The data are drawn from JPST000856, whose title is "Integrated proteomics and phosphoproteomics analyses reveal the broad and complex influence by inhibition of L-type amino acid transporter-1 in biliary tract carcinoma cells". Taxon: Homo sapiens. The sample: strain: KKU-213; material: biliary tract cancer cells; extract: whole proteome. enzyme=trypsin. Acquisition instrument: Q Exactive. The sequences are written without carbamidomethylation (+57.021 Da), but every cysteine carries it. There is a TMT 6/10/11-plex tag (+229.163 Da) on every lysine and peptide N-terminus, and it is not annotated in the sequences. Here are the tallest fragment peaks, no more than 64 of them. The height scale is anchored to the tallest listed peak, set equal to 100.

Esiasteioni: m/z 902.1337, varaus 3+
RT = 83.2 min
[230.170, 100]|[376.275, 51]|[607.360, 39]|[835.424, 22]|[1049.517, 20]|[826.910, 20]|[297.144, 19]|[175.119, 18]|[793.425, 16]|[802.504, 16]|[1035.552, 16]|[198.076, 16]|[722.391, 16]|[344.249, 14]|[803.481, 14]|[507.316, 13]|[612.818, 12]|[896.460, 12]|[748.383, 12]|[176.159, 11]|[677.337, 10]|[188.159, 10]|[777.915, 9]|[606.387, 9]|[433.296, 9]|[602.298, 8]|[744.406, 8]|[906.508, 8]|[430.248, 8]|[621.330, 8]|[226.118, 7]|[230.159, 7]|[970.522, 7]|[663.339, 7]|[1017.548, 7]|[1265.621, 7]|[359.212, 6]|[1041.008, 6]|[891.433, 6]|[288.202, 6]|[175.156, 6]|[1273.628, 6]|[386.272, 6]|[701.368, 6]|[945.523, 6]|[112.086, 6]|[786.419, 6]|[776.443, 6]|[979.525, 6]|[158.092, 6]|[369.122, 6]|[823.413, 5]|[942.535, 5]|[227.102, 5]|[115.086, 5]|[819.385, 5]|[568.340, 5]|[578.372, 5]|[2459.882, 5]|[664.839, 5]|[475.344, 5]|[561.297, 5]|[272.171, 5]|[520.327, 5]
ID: RQAQQERDELADEIAN[Deamidated]SSGK
ID confidence: 0.99
Mods: deamidation on N16 | Elemental formula: C105[13C]8H188N32[15N]2O42 | Precursor mass error: -1.4 ppm | Bond coverage: 12 of 19 | Species: Homo sapiens | Neutral mass: 2703.379 Da
Labelled peaks:
376.275 → y1
433.296 → y2
520.327 → y3
607.360 → y4
722.391 → y5
793.425 → y6
906.508 → y7
1035.552 → y8
386.272 → b1
970.522 → b6
621.330 → b8++
777.915 → b11++
835.424 → b12++
1049.517 → b16++
1017.548 → y8-H2O
568.340 → b3-NH3
612.818 → b8-NH3++
677.337 → b9-NH3++
826.910 → b12-NH3++
891.433 → b13-NH3++
1041.008 → b16-NH3++
942.535 → a6
896.460 → precursor-NH3+++
112.086 → imm(R-NH3)
230.170 → cleaved tag